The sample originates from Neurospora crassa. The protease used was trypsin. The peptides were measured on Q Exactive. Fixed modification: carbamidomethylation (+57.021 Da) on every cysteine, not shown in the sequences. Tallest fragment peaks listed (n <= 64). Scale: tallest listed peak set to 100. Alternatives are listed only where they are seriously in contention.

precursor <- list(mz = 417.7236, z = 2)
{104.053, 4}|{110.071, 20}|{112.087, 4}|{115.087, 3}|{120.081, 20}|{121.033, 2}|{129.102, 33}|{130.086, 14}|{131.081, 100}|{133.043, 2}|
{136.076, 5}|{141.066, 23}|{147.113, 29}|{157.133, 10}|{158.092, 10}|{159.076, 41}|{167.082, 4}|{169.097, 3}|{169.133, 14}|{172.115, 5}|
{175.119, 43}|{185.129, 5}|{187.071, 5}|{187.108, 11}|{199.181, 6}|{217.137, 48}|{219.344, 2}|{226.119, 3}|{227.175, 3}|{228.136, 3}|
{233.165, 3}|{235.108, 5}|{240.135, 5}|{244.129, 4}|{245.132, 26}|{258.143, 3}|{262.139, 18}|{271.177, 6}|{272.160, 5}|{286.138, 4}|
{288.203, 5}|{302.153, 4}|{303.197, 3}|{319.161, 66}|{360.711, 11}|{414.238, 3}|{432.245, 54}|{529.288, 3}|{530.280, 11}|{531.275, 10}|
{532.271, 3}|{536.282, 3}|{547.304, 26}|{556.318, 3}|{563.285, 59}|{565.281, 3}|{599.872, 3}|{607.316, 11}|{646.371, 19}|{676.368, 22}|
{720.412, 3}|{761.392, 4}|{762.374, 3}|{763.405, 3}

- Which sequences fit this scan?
  SAIMIGDK, probability 99%

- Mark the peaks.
  131.08,a2+
319.16,y3+
563.29,y5+
432.25,y4+
217.14,internal IM-CO
159.08,b2+
129.10,y1-H2O+
147.11,y1+
245.13,internal IM
141.07,b2-H2O+
676.37,y6+
262.14,y2+
130.09,y1-NH3+
157.13,internal AI-CO
272.16,b3+
185.13,internal AI
104.05,immonium M
302.15,internal MIG
244.13,y2-H2O+
286.14,internal IGD
414.24,y4-H2O+

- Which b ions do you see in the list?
  b2 and b3.